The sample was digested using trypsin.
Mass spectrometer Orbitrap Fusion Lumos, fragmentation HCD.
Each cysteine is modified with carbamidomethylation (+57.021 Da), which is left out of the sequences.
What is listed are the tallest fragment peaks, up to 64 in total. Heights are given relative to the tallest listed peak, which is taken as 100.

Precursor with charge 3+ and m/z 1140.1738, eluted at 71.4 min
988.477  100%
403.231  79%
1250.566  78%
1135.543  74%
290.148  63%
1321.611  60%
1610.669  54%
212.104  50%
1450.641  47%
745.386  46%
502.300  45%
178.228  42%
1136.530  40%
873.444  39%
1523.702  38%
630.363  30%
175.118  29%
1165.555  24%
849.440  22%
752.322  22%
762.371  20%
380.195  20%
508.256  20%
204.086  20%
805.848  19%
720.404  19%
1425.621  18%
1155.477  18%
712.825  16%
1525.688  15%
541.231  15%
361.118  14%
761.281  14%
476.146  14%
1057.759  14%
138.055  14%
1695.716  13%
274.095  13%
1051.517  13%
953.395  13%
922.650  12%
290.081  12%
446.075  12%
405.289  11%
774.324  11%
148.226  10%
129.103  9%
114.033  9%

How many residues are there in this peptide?
Peptide length = 31 residues.

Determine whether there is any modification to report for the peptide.
No.

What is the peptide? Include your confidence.
LVPNPAQEDSNSDGVGDICEADFDQDQVIDR (very high)

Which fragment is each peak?
988.477 (y8) | 403.231 (y3) | 1250.566 (y10) | 1135.543 (y9) | 290.148 (y2) | 1321.611 (y11) | 1610.669 (y13) | 212.104 (PN internal) | 1450.641 (y12) | 745.386 (y6) | 502.300 (y4) | 873.444 (y7) | 1523.702 (b15) | 630.363 (y5) | 175.118 (y1) | 1165.555 (b11) | 849.440 (b8) | 380.195 (PNPA internal) | 508.256 (PNPAQ internal) | 805.848 (y13²⁺) | 720.404 (b7) | 541.231 (PAQED internal) | 361.118 (CEA internal) | 476.146 (CEAD internal) | 1051.517 (b10) | 290.081 (CE internal)

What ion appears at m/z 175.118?
At m/z 175.118: y1, corresponding to the last residue (R), charge 1+.

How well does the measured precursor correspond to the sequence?
Referenced to the computed m/z of 1140.1707, the error is +2.7 ppm.